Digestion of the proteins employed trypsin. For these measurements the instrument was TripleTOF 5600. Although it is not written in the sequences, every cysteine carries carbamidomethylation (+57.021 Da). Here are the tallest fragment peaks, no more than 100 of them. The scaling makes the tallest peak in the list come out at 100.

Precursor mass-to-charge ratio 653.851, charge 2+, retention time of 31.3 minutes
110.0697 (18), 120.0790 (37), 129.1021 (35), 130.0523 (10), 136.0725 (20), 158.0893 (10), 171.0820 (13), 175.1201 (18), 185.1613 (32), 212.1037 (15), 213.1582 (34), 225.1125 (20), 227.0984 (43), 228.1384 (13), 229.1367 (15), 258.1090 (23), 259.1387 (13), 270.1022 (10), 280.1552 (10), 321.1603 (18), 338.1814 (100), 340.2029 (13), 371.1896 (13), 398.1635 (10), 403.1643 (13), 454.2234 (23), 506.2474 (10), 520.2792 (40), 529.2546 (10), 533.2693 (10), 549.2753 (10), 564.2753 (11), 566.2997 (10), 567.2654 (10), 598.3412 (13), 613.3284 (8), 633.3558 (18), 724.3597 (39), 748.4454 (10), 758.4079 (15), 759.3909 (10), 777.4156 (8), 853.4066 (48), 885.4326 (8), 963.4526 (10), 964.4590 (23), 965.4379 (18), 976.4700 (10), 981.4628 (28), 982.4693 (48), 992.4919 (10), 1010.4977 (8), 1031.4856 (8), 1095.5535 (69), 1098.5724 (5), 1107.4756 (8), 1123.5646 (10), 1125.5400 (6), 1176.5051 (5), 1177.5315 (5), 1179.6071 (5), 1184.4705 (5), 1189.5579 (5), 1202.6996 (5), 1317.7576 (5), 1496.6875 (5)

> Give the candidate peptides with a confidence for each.
VIIQESALDYR
Estimated probability: 99%

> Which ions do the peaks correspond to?
158.09 y1-NH3
175.12 y1
185.16 a2
213.16 b2
321.16 y2-NH3
338.18 y2
371.19 int(IQE)
549.28 y4-NH3
566.30 y4
724.36 y6
853.41 y7
963.45 y8-H2O
981.46 y8

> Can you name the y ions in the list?
y1, y2, y4, y6, y7 and y8.

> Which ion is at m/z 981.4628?
The annotation at m/z 981.4628 is y8, which stands for the last 8 residues (QESALDYR), charge 1+.